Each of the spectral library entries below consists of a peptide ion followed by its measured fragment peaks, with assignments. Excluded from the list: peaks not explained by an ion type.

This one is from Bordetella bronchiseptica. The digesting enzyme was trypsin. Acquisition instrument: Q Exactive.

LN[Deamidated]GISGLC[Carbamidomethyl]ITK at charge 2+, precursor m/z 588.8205
778.41 Th, 1000 (y(7))
1063.55 Th, 580 (y(10))
129.10 Th, 418 (y(1)-H2O)
371.23 Th, 376 (internal ISGL)
147.11 Th, 367 (y(1))
286.14 Th, 350 (b(3))
258.14 Th, 328 (a(3))
691.38 Th, 287 (y(6))
248.16 Th, 280 (y(2))
521.28 Th, 242 (y(4))
418.18 Th, 234 (internal SGLC[Carbamidomethyl])
130.09 Th, 229 (y(1)-NH3)
229.12 Th, 228 (b(2))
Conf.: 0.99

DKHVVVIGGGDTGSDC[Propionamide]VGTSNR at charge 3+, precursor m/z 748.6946
534.26 Th, 1000 (y(5))
175.12 Th, 629 (y(1))
807.38 Th, 355 (y(7))
376.19 Th, 279 (y(3))
110.07 Th, 276 (H immonium)
633.33 Th, 233 (y(6))
480.26 Th, 232 (b(4))
678.39 Th, 218 (b(6))
922.40 Th, 204 (y(8))
1066.46 Th, 204 (y(10))
363.18 Th, 172 (b(3)-H2O)
579.33 Th, 165 (b(5))
477.24 Th, 158 (y(4))
791.48 Th, 148 (b(7))
185.16 Th, 146 (internal VI-CO)
1010.44 Th, 133 (y(9) isotope)
237.13 Th, 131 (internal HV)
158.09 Th, 124 (y(1)-NH3)
1009.44 Th, 118 (y(9))
213.16 Th, 97 (internal VI)
1167.50 Th, 92 (y(11))
Conf.: 0.90